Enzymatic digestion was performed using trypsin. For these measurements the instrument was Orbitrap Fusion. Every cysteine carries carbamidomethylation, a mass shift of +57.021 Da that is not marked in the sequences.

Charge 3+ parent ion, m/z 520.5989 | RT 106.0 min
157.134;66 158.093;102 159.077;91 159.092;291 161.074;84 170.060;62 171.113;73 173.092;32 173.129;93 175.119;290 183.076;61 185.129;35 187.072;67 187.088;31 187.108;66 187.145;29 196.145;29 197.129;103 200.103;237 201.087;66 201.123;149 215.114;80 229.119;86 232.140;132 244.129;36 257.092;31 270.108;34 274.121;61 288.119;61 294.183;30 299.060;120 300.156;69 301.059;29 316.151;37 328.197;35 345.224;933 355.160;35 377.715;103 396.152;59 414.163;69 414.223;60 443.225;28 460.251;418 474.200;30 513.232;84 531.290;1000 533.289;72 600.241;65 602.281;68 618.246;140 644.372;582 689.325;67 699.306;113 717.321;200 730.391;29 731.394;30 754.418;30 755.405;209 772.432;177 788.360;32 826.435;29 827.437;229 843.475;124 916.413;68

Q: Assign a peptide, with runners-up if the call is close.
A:
- WSAESGVAQIADLGR 99%

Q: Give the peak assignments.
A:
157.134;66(int. IA-CO) 158.093;102(y1-NH3) 159.077;91(int. SA) 159.092;291(imm. W) 161.074;84(unknown) 170.060;62(unknown) 171.113;73(int. VA) 173.092;32(int. AE-CO) 173.129;93(unknown) 175.119;290(y1) 183.076;61(int. AE-H2O) 185.129;35(int. IA) 187.072;67(int. AD) 187.088;31(unknown) 187.108;66(unknown) 187.145;29(unknown) 196.145;29(unknown) 197.129;103(unknown) 200.103;237(int. AQ) 201.087;66(int. AE) 201.123;149(int. DL-CO) 215.114;80(y2-NH3) 229.119;86(int. DL) 232.140;132(y2) 244.129;36(int. SGV) 257.092;31(unknown) 270.108;34(int. SAE-H2O) 274.121;61(b2) 288.119;61(int. SAE) 294.183;30(unknown) 299.060;120(unknown) 300.156;69(int. IAD) 301.059;29(unknown) 316.151;37(unknown) 328.197;35(y3-NH3) 345.224;933(y3) 355.160;35(unknown) 377.715;103(y7-H2O++) 396.152;59(unknown) 414.163;69(unknown) 414.223;60(unknown) 443.225;28(y4-NH3) 460.251;418(y4) 474.200;30(b4) 513.232;84(unknown) 531.290;1000(y5) 533.289;72(unknown) 600.241;65(b6-H2O) 602.281;68(unknown) 618.246;140(b6) 644.372;582(y6) 689.325;67(a7) 699.306;113(b7-H2O) 717.321;200(b7) 730.391;29(unknown) 731.394;30(unknown) 754.418;30(y7-H2O) 755.405;209(y7-NH3) 772.432;177(y7) 788.360;32(b8) 826.435;29(y8-NH3) 827.437;229(unknown) 843.475;124(y8) 916.413;68(b9)

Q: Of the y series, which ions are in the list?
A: y1, y2, y3, y4, y5, y6, y7 and y8.

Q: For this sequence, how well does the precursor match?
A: theoretical_mz=520.5986; error=+0.6 ppm.